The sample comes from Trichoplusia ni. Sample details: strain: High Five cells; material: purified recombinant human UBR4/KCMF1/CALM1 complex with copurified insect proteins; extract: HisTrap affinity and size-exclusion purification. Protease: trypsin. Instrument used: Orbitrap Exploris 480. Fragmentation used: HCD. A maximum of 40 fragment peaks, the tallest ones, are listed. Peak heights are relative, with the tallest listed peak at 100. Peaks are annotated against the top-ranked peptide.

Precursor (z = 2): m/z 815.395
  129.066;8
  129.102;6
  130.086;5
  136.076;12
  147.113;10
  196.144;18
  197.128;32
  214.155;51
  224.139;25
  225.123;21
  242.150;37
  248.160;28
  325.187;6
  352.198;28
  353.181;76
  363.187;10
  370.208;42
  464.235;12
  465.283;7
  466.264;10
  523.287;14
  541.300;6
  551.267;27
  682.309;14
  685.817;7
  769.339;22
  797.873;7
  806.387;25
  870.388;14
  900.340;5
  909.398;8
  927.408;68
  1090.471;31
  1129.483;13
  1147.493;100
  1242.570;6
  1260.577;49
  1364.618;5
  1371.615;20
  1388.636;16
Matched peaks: 147.113 (y1 +K); 248.160 (y2 +T); 363.187 (y3 +D); 464.235 (y4 +T); 551.267 (y5 +S); 682.309 (y6 +M); 769.339 (y7 +S); 870.388 (y8 +T); 927.408 (y9 +G); 1090.471 (y10 +Y); 1147.493 (y11 +G); 1260.577 (y12 +L); 1388.636 (y13 +Q); 242.150 (b2 +QL); 370.208 (b3 +Q); 129.102 (y1-H2O); 130.086 (y1-NH3); 909.398 (y9-H2O); 1129.483 (y11-H2O); 1242.570 (y12-H2O); 1371.615 (y13-NH3); 685.817 (y13-H2O^2); 224.139 (b2-H2O); 225.123 (b2-NH3); 352.198 (b3-H2O); 353.181 (b3-NH3); 465.283 (b4-H2O); 466.264 (b4-NH3); 523.287 (b5-NH3); 1364.618 (b13-H2O); 214.155 (a2); 806.387 (parent-H2O^2); 136.076 (Imm-Y)
Peptide candidates:
  QLQLGYGTSMSTDTK	high
Modifications: none | Calculated monoisotopic mass: 1628.7716 Da | Intensity explained: 91% | Source protein: Uncharacterized protein LOC113496134 (LOC113496134, A0A7E5VRY9) | Observed mass: 1628.775 Da